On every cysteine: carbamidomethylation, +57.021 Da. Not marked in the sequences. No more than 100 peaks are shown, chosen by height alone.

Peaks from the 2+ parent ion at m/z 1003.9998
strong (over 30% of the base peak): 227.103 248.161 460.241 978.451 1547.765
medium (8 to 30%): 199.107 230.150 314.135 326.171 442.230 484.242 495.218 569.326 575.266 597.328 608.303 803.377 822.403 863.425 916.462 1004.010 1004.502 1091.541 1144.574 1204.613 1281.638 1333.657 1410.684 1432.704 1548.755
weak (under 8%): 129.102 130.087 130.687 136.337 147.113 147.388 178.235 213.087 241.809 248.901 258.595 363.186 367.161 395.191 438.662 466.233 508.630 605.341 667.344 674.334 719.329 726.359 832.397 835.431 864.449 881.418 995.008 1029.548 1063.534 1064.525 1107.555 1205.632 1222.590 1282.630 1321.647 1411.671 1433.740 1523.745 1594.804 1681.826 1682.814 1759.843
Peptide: PEVSALEHDIIEVDPDTK (99%)
Monoisotopic mass: 2005.9844 Da
Error: +0.3 ppm
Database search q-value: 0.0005
Measured neutral mass: 2005.985 Da
Peptide ends: one end was not made by the enzyme
Order taken from the database: P1-E2
Peak assignments: 129.102 y1-H2O; 130.087 y1-NH3; 147.113 y1; 199.107 a2; 213.087 int. DP; 227.103 b2; 230.150 y2-H2O; 248.161 y2; 314.135 int. PDT; 326.171 b3; 363.186 y3; 395.191 b4-H2O; 442.230 y4-H2O; 460.241 y4; 466.233 b5-H2O; 484.242 b5; 495.218 int. LEHD; 569.326 a6; 575.266 y5; 597.328 b6; 667.344 b12 2+; 674.334 y6; 726.359 b7; 803.377 y7; 835.431 a8; 863.425 b8; 916.462 y8; 978.451 b9; 995.008 p-H2O 2+; 1029.548 y9; 1091.541 b10; 1144.574 y10; 1204.613 b11; 1281.638 y11; 1333.657 b12; 1410.684 y12; 1523.745 y13; 1547.765 b14; 1548.755 b14 13C; 1594.804 y14; 1681.826 y15; 1759.843 b16

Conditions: The study's record names Spodoptera frugiperda and Trichoplusia ni. Experimental condition: strain: High Five; material: cells; extract: tryptic peptides, high pH reversed-phase prefractionated; method: MaxQuant Andromeda peak list, HCD FTMS. Digested with trypsin. Charge deconvolution was applied to those fragments whose charge was readable.